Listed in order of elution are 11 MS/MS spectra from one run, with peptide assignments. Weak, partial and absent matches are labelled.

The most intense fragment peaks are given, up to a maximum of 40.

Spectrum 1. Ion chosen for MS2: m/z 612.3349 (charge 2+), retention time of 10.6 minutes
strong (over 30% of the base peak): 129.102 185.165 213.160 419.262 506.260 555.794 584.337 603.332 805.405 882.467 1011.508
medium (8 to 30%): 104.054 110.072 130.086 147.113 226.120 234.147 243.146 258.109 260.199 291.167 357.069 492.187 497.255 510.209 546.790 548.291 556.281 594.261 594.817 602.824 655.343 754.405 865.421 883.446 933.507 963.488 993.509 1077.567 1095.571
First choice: LVEQVVDKGSK and a sodium ion in place of a proton (+21.982 Da), position not fixed by the fragments
Confidence: 0.90
Runners-up: nothing close
Peak labels: 1011.51 is y9; 129.10 is y1-H2O; 603.33 is precursor-H2O++; 185.17 is a2; 805.41 is b7; 419.26 is y4; 506.26 is y9++; 555.79 is y10++; 213.16 is b2; 882.47 is y8; 147.11 is y1; 993.51 is y9-H2O; 754.41 is y7; 655.34 is y6; 497.26 is y9-H2O++; 1077.57 is b10; 546.79 is y10-H2O++; 234.15 is y2; 556.28 is y5; 933.51 is b8; 291.17 is y3; 258.11 is int EQ; 130.09 is y1-NH3

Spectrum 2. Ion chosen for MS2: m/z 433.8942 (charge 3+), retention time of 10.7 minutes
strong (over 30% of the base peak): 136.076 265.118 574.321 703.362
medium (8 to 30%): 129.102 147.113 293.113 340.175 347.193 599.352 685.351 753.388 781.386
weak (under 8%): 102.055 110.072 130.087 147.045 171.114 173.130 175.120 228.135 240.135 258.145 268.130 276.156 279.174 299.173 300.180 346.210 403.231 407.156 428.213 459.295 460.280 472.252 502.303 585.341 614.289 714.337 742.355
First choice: SLRDLTNEHSK
Confidence: 0.85
Runners-up: nothing close
Peak labels: 129.10 is y1-H2O; 147.11 is y1; 130.09 is y1-NH3; 585.34 is b5; 110.07 is H immonium; 472.25 is b4; 614.29 is y5; 428.21 is precursor-NH3+++; 102.06 is E immonium; 173.13 is a2

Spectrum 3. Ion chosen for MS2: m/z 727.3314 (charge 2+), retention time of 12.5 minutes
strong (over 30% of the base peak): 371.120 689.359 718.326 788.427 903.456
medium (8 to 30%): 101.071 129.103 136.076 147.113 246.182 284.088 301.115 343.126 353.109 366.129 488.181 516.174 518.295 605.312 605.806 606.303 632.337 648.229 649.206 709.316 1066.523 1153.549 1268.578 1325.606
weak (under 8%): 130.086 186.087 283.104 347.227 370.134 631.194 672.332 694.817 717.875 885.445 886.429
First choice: QGDSYDVGNGNTVK
Confidence: 0.75
Runners-up: nothing close
Peak labels: 689.36 is y7; 718.33 is precursor-H2O++; 903.46 is y9; 788.43 is y8; 371.12 is b4-NH3; 1066.52 is y10; 136.08 is Y immonium; 649.21 is b6-NH3; 129.10 is y1-H2O; 1153.55 is y11; 648.23 is b6-H2O; 518.30 is y5; 147.11 is y1; 284.09 is b3-NH3; 1325.61 is y13; 1268.58 is y12; 246.18 is y2; 101.07 is a1; 632.34 is y6; 366.13 is int DSY; 301.12 is b3; 886.43 is y9-NH3; 672.33 is y7-NH3; 186.09 is b2; 130.09 is y1-NH3; 370.13 is b4-H2O; 347.23 is y3; 283.10 is b3-H2O; 885.45 is y9-H2O

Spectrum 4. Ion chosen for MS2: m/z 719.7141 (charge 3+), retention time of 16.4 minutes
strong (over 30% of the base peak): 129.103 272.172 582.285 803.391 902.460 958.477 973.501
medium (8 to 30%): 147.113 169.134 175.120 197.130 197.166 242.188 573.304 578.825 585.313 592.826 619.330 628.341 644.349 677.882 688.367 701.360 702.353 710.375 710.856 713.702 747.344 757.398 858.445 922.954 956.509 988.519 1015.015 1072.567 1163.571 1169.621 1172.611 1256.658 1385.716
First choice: KIAEMAKESPVAVDTH(+15.99)STVK
Confidence: 0.70
Runners-up: nothing close
Peak labels: 129.10 is y1-H2O; 973.50 is y9; 803.39 is y7; 902.46 is y8; 958.48 is y18++; 1169.62 is y11; 688.37 is y6; 1015.02 is y19++; 988.52 is b9; 628.34 is b12++; 585.31 is y11++; 592.83 is b11++; 1072.57 is y10; 1256.66 is y12; 713.70 is precursor-H2O+++; 147.11 is y1; 644.35 is b6; 858.45 is y16++; 573.30 is b5; 677.88 is b13++; 169.13 is int PV-CO; 757.40 is y14++; 619.33 is b12-H2O++; 242.19 is b2; 197.13 is int PV; 922.95 is y17++

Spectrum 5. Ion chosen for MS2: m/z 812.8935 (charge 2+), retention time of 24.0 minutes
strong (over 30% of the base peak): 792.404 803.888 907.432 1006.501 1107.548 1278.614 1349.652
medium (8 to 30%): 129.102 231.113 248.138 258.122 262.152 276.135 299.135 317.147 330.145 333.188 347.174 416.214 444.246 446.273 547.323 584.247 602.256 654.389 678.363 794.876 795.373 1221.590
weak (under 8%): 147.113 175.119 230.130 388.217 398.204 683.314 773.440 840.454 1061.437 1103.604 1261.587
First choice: QFAGNTVDNMTIASR
Confidence: 0.99
Runners-up: nothing close
Peak labels: 803.89 is precursor-H2O++; 907.43 is y8; 1349.65 is y13; 1006.50 is y9; 1278.61 is y12; 1107.55 is y10; 792.40 is y7; 248.14 is a2; 333.19 is y3; 547.32 is y5; 276.14 is b2; 602.26 is b6-NH3; 1221.59 is y11; 347.17 is b3; 330.15 is b3-NH3; 678.36 is y6; 446.27 is y4; 258.12 is b2-H2O; 262.15 is y2; 1261.59 is y12-NH3; 175.12 is y1; 1061.44 is b10-NH3

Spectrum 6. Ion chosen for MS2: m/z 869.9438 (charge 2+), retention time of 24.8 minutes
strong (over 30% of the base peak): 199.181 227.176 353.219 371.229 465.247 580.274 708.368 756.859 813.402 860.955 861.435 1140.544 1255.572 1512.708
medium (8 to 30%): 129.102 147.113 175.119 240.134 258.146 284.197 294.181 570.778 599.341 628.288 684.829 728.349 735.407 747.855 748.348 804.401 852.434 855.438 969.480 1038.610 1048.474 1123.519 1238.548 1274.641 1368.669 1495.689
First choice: ILGSIDGNNFKN(+0.98)GNFK
Confidence: 0.99
Runners-up: nothing close
Peak labels: 756.86 is y14++; 580.27 is y5; 1255.57 is y11; 199.18 is a2; 1140.54 is y10; 813.40 is y15++; 1512.71 is y14; 465.25 is y4; 227.18 is b2; 861.44 is precursor-NH3++; 353.22 is b4-H2O; 371.23 is b4; 708.37 is y6; 129.10 is y1-H2O; 728.35 is y13++; 748.35 is y14-NH3++; 1238.55 is y11-NH3; 855.44 is y7; 294.18 is y2; 147.11 is y1; 969.48 is y8; 284.20 is b3; 684.83 is y12++; 570.78 is y10++; 1274.64 is b12; 628.29 is y11++; 747.86 is y14-H2O++; 240.13 is int LGS-H2O; 1495.69 is y14-NH3; 804.40 is y15-H2O++; 1123.52 is y10-NH3; 599.34 is b6; 258.15 is int LGS

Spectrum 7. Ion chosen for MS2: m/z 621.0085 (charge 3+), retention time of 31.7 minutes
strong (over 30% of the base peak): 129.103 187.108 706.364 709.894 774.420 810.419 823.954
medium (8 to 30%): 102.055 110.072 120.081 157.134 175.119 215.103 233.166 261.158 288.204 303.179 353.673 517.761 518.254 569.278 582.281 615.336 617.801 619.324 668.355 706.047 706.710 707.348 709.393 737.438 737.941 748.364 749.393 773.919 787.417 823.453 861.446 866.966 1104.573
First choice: KISSEVLDKLEW(+15.99)EIR
Confidence: 0.75
Runners-up: nothing close
Peak labels: 810.42 is y13++; 748.36 is y5; 861.45 is y6; 615.34 is precursor-NH3+++; 866.97 is y14++; 787.42 is b13++; 102.06 is E immonium; 175.12 is y1; 1104.57 is y8; 288.20 is y2; 619.32 is y4

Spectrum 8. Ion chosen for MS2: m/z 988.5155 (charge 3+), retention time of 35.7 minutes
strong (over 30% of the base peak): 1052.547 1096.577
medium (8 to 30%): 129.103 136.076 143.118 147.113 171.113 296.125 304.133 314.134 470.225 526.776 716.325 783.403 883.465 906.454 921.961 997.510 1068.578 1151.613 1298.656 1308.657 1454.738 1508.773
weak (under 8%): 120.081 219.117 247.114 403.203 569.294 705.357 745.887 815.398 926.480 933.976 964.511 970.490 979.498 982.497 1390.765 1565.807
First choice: AVEAGADRINVPDTVGVM(+15.99)VPNSMSYLIK via the M+1 peak
Confidence: 0.90
Runners-up: nothing close
Peak labels: 1052.55 is y9; 1096.58 is b11; 1151.61 is y10; 1298.66 is y11; 129.10 is y1-H2O; 1068.58 is a11; 997.51 is b10; 304.13 is int GVM(+15.99); 526.78 is y9++; 296.13 is int PDT-H2O; 1454.74 is y13; 783.40 is b16++; 1508.77 is b15; 314.13 is int PDT; 143.12 is a2; 147.11 is y1; 136.08 is Y immonium; 1308.66 is b13; 171.11 is b2; 906.45 is b18++; 883.47 is b9; 470.23 is int PDTVG; 219.12 is int VM(+15.99)-CO; 982.50 is precursor-NH3+++; 705.36 is b14++; 247.11 is int VM(+15.99); 569.29 is int PDTVGV; 1565.81 is b16; 745.89 is b15-H2O++; 403.20 is int VGVM(+15.99); 979.50 is b10-H2O; 933.98 is y17++

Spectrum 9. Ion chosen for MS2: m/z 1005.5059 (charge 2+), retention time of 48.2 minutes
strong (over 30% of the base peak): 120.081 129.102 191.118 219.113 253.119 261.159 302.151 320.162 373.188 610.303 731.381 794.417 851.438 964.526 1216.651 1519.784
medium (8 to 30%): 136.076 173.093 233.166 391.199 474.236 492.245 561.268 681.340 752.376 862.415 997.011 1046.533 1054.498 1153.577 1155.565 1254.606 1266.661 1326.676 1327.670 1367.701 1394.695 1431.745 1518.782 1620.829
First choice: AFTATSSQGLALMHEVLFS
Confidence: 0.99
Runners-up: nothing close
Peak labels: 120.08 is F immonium; 302.15 is b3-H2O; 320.16 is b3; 191.12 is a2; 219.11 is b2; 373.19 is b4-H2O; 261.16 is int LF; 253.12 is y2; 731.38 is y6; 1216.65 is y11; 1519.78 is y14 13C; 233.17 is int LF-CO; 1046.53 is y9; 474.24 is b5-H2O; 492.25 is b5; 1327.67 is y12-NH3; 391.20 is b4; 1431.75 is y13; 173.09 is int TA; 1518.78 is y14; 561.27 is b6-H2O; 862.42 is y7; 1326.68 is y12-H2O

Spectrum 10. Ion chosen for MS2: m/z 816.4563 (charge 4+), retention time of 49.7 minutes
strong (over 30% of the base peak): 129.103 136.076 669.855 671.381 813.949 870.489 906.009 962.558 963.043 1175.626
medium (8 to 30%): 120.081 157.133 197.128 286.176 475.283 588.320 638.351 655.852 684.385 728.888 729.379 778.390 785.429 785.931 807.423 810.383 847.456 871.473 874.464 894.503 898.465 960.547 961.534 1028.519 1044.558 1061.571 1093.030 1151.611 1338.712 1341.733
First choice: KLAIEEYITNYIALGLDPEKIHVYLQSK via the M+1 peak
Confidence: 0.99
Runners-up: nothing close
Peak labels: 906.01 is y16++; 813.95 is y14++; 136.08 is Y immonium; 671.38 is y11++; 870.49 is y15++; 129.10 is y1-H2O; 669.86 is b11++; 1175.63 is b10; 962.56 is y17++; 960.55 is b8; 1338.71 is b11; 588.32 is b10++; 847.46 is b7; 638.35 is y5; 1341.73 is y11; 785.93 is y13++ 13C; 874.46 is y7; 785.43 is y13++; 1061.57 is b9; 684.39 is b6; 728.89 is y12++; 1044.56 is b9-NH3; 475.28 is y4; 1151.61 is y20++; 894.50 is b16-H2O++

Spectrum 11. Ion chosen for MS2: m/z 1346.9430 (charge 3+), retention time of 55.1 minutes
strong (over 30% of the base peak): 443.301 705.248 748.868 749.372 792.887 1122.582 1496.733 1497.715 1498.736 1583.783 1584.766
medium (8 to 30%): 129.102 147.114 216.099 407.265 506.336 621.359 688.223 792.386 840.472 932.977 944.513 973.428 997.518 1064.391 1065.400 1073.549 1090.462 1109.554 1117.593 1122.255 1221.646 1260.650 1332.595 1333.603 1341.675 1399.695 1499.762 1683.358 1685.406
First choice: SQMDENPMMGGM(+15.99)LEDQLEMASLSPGTDESAAFDVFLK via the M+1 peak
Confidence: 0.40
Runners-up: SQMDENPMMGGMLEDQLEM(+15.99)ASLSPGTDESAAFDVFLK via the M+1 peak, probability 0.40; SQMDENPMM(+15.99)GGMLEDQLEMASLSPGTDESAAFDVFLK via the M+1 peak, probability 0.05
Too few site-determining ions to place the modification firmly.
Peak labels under the best match: 1496.73 is y14; 749.37 is y14++ 13C; 748.87 is y14++; 705.25 is b6; 1583.78 is y15; 792.89 is y15++ 13C; 129.10 is y1-H2O; 216.10 is b2; 792.39 is y15++; 147.11 is y1; 1065.40 is b9 13C; 1064.39 is b9; 407.27 is y3; 1109.55 is y10-NH3; 621.36 is y5; 506.34 is y4; 1399.70 is y13; 688.22 is b6-NH3

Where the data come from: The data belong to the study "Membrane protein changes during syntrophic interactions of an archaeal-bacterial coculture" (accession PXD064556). Species listed for the study: Nitratidesulfovibrio vulgaris str. Hildenborough and Methanococcus maripaludis S2. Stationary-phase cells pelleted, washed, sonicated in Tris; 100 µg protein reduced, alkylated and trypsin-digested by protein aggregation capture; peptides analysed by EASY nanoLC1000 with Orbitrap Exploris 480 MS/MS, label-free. Sample details: treatment: monoculture; material: whole cells; medium: CCMA medium, anaerobic, 37 °C; time: stationary phase. Digestion enzyme: trypsin. These are HCD spectra acquired on Orbitrap Exploris 480.